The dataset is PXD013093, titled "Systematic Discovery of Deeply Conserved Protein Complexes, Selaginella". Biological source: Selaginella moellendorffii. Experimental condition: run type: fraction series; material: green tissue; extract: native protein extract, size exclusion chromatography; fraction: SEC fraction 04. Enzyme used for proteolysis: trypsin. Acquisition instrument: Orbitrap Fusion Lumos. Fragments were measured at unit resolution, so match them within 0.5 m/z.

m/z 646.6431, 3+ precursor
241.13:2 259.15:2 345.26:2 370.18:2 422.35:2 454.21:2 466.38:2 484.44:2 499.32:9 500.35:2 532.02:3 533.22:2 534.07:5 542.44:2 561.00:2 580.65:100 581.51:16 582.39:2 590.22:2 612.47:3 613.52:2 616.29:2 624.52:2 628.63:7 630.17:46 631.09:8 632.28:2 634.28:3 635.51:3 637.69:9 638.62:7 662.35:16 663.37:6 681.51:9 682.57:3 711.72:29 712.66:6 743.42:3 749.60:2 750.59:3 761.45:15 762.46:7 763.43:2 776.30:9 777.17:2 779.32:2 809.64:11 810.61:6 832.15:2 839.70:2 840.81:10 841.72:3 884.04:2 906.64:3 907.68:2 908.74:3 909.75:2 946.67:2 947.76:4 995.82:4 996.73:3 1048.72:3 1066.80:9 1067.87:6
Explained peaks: b2 = 259.15, b4-H2O = 499.32, b4-H2O+i = 500.35, y9^2 = 532.02, y10^2 = 580.65, y11^2 = 630.17, b10-H2O^2 = 637.69, b5-H2O = 662.35, b5-H2O+i = 663.37, y12^2 = 711.72, b6-H2O = 761.45, b6-H2O+i = 762.46, y13^2 = 776.30, y7 = 809.64, y7+i = 810.61, y14^2 = 840.81, y8 = 906.64, y8+i = 907.68
Best hit: EEEEYVPRPYVGKEDV (prob. 99%)
Mods: none; Monoisotopic mass: 1936.9054 Da; Precursor error: +1.0 ppm; Cleavages seen: 8 of 15; Neutral mass: 1936.907 Da; Residues the ladder does not order: Y10-V16